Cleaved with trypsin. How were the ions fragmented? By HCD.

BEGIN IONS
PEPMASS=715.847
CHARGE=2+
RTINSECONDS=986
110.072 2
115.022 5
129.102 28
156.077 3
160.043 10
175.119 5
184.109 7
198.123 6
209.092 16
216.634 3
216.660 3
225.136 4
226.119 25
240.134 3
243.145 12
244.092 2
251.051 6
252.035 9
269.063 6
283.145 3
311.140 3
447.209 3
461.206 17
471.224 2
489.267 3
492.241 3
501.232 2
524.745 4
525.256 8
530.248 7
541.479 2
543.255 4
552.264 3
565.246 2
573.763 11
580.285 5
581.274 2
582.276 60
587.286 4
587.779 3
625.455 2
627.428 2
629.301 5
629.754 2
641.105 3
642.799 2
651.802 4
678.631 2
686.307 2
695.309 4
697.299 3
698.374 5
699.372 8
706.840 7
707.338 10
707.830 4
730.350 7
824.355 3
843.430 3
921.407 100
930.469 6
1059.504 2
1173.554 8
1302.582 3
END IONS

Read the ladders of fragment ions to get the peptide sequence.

The precursor is at m/z 715.847, its charge is 2+, and its neutral mass is 1429.679 Da.

Stepping through the y ions from the C-terminus, beginning from water plus a proton (19.018):
y1 175.119: +156.101 = R
y ion 492.241: +317.122 = a gap, perhaps M + W
y ion 629.301: +137.060 = H
y ion 730.350: +101.049 = T
y ion 843.430: +113.080 = L/I
y ion 930.469: +87.039 = S
y ion 1059.504: +129.035 = E
y ion 1173.554: +114.050 = N
y ion 1302.582: +129.028 = E
Delta mass, final y ion to intact peptide (MH+): 128.10 = K

That gives KENESLTH<317.122>R; these steps do not settle the rest. Any L could be I.

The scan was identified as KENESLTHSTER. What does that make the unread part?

STE weighs 317.122, for the gap of 317.122.
Calculated mass 1429.680 Da; observed 1429.679 Da.

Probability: 99%
Peaks accounted for:
707.338 → p-NH3++
1173.554 → y10
530.248 → y9++
706.840 → p-H2O++
730.350 → y6
930.469 → y8
175.119 → y1
629.301 → y5
587.286 → y10++
651.802 → y11++
1302.582 → y11
240.134 → b2-H2O
492.241 → y4
843.430 → y7
110.072 → imm H
1059.504 → y9
642.799 → y11-H2O++
501.232 → b4